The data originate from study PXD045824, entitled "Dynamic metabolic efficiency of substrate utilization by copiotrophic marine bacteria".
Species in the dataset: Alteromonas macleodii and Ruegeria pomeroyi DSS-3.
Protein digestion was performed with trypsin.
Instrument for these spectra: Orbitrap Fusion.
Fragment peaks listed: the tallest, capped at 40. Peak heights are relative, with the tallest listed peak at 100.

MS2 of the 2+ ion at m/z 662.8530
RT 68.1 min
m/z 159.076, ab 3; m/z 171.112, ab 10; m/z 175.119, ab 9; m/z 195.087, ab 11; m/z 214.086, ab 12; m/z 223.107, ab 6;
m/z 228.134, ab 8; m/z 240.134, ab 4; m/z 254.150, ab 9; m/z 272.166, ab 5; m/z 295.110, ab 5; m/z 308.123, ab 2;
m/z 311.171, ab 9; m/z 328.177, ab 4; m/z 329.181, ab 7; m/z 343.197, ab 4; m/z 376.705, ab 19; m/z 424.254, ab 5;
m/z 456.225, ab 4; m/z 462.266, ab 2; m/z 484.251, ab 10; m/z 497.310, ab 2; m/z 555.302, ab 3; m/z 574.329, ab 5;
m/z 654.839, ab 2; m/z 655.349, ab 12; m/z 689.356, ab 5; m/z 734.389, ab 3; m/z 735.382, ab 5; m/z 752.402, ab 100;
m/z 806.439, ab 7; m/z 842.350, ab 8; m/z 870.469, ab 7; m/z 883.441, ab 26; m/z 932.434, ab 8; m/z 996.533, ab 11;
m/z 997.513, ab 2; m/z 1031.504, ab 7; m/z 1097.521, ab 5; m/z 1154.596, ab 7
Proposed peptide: AVGTLMPPGTQPR
Reliability: 0.99
Formula: C57H97N17O17S
Theoretical neutral mass: 1323.6969 Da
Error: -4.1 ppm
Intensity explained: 66%
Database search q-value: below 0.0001
Identified fragments: 175.119: y1, 655.349: y6, 328.177: y6 2+, 752.402: y7, 376.705: y7 2+, 883.441: y8, 996.533: y9, 1154.596: y11, 171.112: b2, 228.134: b3, 329.181: b4, 484.251: y4-NH3, 734.389: y7-H2O, 735.382: y7-NH3, 311.171: b4-H2O, 424.254: b5-H2O, 159.076: internal-GT